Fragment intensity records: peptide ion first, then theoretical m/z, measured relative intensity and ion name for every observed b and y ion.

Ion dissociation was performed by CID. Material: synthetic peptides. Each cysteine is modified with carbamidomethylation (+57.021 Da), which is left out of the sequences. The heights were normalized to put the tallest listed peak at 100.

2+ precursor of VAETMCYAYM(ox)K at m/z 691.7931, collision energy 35
  294.1482 14 = y2
  300.1554 16 = b3
  346.1596 1 = y5++
  401.2031 13 = b4
  426.1750 1 = y6++
  457.2115 73 = y3
  491.6952 5 = y7++
  528.2487 50 = y4
  532.2435 21 = b5
  542.2191 12 = y8++
  606.7404 63 = y9++
  642.2589 18 = y10++
  691.3120 1 = y5
  851.3427 100 = y6
  855.3375 11 = b7
  926.3746 35 = b8
  982.3831 53 = y7
  1083.4308 81 = y8
  1089.4380 12 = b9
  1212.4734 34 = y9
  1236.4734 23 = b10
  1283.5105 4 = y10

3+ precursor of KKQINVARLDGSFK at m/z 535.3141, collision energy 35
  191.1103 1 = y3++
  193.1315 1 = b3++
  249.6736 1 = b4++
  257.1972 3 = b2
  277.1345 1 = y5++
  294.1812 1 = y2
  333.6765 1 = y6++
  356.2292 1 = b6++
  381.2133 1 = y3
  385.2558 1 = b3
  411.7271 1 = y7++
  438.2347 16 = y4
  447.2456 1 = y8++
  469.7983 2 = b8++
  496.7798 2 = y9++
  498.3398 2 = b4
  553.8013 5 = y10++
  583.8538 19 = b10++
  610.3433 15 = y11++
  612.3646 3 = b11++
  612.3828 3 = b5
  655.8806 9 = b12++
  666.3457 13 = y6
  674.3726 74 = y12++
  729.4148 38 = b13++
  738.4201 100 = y13++
  782.4883 1 = b7
  822.4468 1 = y7
  893.4839 2 = y8
  938.5894 1 = b8
  992.5524 1 = y9
  1051.6735 1 = b9
  1106.5953 1 = y10
  1166.7004 1 = b10
  1219.6793 1 = y11
  1310.7539 1 = b12
  1347.7379 1 = y12

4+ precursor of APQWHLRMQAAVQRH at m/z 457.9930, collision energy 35
  156.0768 3 = y1
  169.0972 1 = b2
  180.4398 1 = y4+++
  220.6219 1 = y3++
  270.1561 2 = y4++
  270.4841 2 = y7+++
  297.1557 1 = b3
  297.1646 1 = b7+++
  305.6746 1 = y5++
  312.1779 1 = y2
  314.1642 1 = y8+++
  341.1932 1 = y6++
  366.1979 3 = y9+++
  367.1927 1 = b6++
  383.5309 2 = b9+++
  403.8926 2 = y10+++
  405.2225 1 = y7++
  407.2100 7 = b10+++
  430.8890 3 = b11+++
  440.2365 100 = y3
  449.5789 10 = y11+++
  483.2350 1 = b4
  511.6054 10 = y12+++
  539.3049 7 = y4
  548.7933 18 = y9++
  554.2916 11 = y13+++
  558.6317 8 = b14+++
  574.7927 4 = b9++
  586.6425 22 = y14+++
  605.3353 2 = y10++
  610.3113 14 = b10++
  610.3420 14 = y5
  620.2939 1 = b5
  645.8298 13 = b11++
  673.8647 1 = y11++
  681.3791 2 = y6
  695.3641 1 = b12++
  733.3780 1 = b6
  759.3934 1 = b13++
  766.9044 1 = y12++
  809.4377 1 = y7
  830.9337 1 = y13++
  889.4791 1 = b7
  940.4781 1 = y8
  1020.5196 1 = b8

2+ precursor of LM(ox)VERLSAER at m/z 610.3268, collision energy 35
  175.1190 23 = y1
  261.1267 17 = b2
  288.1610 3 = y5++
  304.1616 6 = y2
  323.1731 3 = b5++
  360.1952 7 = b3
  366.2116 92 = y6++
  375.1987 11 = y3
  423.2311 2 = b7++
  430.7329 6 = y7++
  458.7497 2 = b8++
  462.2307 24 = y4
  480.2671 29 = y8++
  489.2378 13 = b4
  523.2710 10 = b9++
  553.7848 20 = y9++
  575.3148 35 = y5
  645.3389 11 = b5
  731.4158 17 = y6
  758.4229 7 = b6
  845.4550 10 = b7
  860.4584 2 = y7
  916.4921 15 = b8
  959.5269 15 = y8
  1045.5347 100 = b9
  1106.5623 1 = y9

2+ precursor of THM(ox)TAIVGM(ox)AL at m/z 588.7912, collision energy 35
  203.1390 6 = y2
  239.1139 1 = b2
  336.1627 1 = b6++
  350.1744 3 = y3
  386.1493 1 = b3
  407.1959 29 = y4
  414.2076 3 = b8++
  487.1969 7 = b4
  487.7253 38 = b9++
  506.2643 53 = y5
  523.2439 100 = b10++
  558.2341 18 = b5
  619.3484 7 = y6
  671.3181 49 = b6
  690.3855 2 = y7
  770.3865 58 = b7
  791.4332 57 = y8
  827.4080 5 = b8
  938.4686 1 = y9
  974.4434 14 = b9
  1045.4805 4 = b10
  1075.5275 1 = y10

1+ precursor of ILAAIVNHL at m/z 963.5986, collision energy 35
  269.1608 1 = y2
  298.2125 1 = b3
  369.2496 4 = b4
  383.2037 17 = y3
  482.2722 21 = y4
  482.3337 21 = b5
  581.4021 10 = b6
  595.3562 8 = y5
  666.3933 10 = y6
  695.4450 10 = b7
  737.4304 15 = y7
  832.5040 100 = b8
  850.5145 16 = y8

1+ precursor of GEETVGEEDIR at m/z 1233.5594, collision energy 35
  403.2299 5 = y3
  417.1616 1 = b4
  516.2300 2 = b5
  532.2725 16 = y4
  573.2515 1 = b6
  661.3151 3 = y5
  702.2941 2 = b7
  718.3366 10 = y6
  817.4050 9 = y7
  831.3367 1 = b8
  918.4527 76 = y8
  946.3636 3 = b9
  1047.4952 100 = y9
  1059.4476 4 = b10
  1176.5378 2 = y10